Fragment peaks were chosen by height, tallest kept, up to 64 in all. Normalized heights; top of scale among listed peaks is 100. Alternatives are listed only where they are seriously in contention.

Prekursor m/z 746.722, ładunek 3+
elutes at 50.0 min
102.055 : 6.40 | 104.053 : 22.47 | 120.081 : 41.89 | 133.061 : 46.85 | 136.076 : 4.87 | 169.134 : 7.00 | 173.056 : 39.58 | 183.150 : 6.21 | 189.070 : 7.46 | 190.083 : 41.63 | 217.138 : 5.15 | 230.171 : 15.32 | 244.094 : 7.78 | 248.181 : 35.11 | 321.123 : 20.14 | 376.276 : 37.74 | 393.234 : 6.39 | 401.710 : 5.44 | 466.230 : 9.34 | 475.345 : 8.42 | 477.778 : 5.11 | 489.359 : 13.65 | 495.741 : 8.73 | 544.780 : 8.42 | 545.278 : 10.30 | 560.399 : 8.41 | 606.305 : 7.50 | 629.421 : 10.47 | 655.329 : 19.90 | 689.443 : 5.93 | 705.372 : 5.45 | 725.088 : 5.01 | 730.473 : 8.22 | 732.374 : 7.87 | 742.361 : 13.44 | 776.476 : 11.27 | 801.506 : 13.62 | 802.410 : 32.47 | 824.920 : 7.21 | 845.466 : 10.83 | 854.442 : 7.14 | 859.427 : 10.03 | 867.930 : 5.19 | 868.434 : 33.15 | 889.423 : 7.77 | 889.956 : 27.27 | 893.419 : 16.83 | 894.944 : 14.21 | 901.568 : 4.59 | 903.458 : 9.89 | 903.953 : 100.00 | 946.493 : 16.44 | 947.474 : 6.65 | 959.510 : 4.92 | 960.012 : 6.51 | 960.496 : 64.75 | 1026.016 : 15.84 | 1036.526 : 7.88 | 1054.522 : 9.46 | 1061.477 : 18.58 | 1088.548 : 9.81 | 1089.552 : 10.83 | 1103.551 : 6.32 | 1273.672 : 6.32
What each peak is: 120.081 is immonium F, 183.150 is a2, 401.710 is y7++, 606.305 is y5, 705.372 is y6, 802.410 is y7, 893.419 is b9, 1036.526 is y9, 1054.522 is y20-NH3++, 1103.551 is b11
Peptide candidates: {"LPGC(+57.02)PPGVDPIVSFPVALSC(+57.02)R": 0.60, "other": 0.40}
Measured neutral mass: 2237.144 Da

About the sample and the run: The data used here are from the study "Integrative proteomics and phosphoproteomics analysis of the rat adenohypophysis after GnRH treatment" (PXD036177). Organism of origin: Rattus norvegicus. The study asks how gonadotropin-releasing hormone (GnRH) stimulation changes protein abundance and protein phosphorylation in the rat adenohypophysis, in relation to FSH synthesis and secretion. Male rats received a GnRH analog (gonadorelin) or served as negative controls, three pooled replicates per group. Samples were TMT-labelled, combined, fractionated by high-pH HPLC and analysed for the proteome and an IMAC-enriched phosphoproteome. The sample: material: adenohypophysis; multiplexed conditions: negative control and GnRH (gonadorelin) treated. Digestion protease: trypsin. Instrument used: Q Exactive HF. Fragmentation used: HCD.